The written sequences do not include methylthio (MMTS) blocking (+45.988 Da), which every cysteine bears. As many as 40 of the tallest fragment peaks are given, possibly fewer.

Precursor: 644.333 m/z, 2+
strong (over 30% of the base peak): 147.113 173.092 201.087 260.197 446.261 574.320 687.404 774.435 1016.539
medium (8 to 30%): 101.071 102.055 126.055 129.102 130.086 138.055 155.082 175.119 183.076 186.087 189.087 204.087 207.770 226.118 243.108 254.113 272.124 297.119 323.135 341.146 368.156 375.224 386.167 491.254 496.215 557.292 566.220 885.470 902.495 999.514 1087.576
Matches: {"EAANQSLQADLK": "firm, 99%"}
PTMs: none
Share of listed intensity explained: 82%
Protein match: Unconventional myosin-XVIIIa (Myo18a, Q9JMH9)
Residues: 1908-1919
Observed mass: 1286.651 Da
Specificity: one end was not made by the enzyme
Order not shown by the fragments: E1-A2
Marked peaks: 101.071 -> imm Q, 102.055 -> a1, 129.102 -> y1-H2O, 130.086 -> y1-NH3, 147.113 -> y1, 173.092 -> a2, 183.076 -> b2-H2O, 186.087 -> internal-AN, 201.087 -> b2, 243.108 -> internal-NQ, 254.113 -> b3-H2O, 260.197 -> y2, 272.124 -> b3, 368.156 -> b4-H2O, 375.224 -> y3, 386.167 -> b4, 446.261 -> y4, 496.215 -> b5-H2O, 557.292 -> y5-NH3, 574.320 -> y5, 687.404 -> y6, 774.435 -> y7, 885.470 -> y8-NH3, 902.495 -> y8, 999.514 -> y9-NH3, 1016.539 -> y9, 1087.576 -> y10

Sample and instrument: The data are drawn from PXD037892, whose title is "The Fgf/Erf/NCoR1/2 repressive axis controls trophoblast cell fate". The sample was taken from Mus musculus. Recorded for this sample: strain: TSGFP trophoblast stem cell line; material: trophoblast stem cells; genotype: Tbl1x-3xFlag overexpression; treatment: PD0325901; dose: 3 µM; extract: anti-FLAG co-immunoprecipitation of nuclear extract, on-bead digest; method: Q Exactive HF. Digested with trypsin. Fragmentation type: HCD.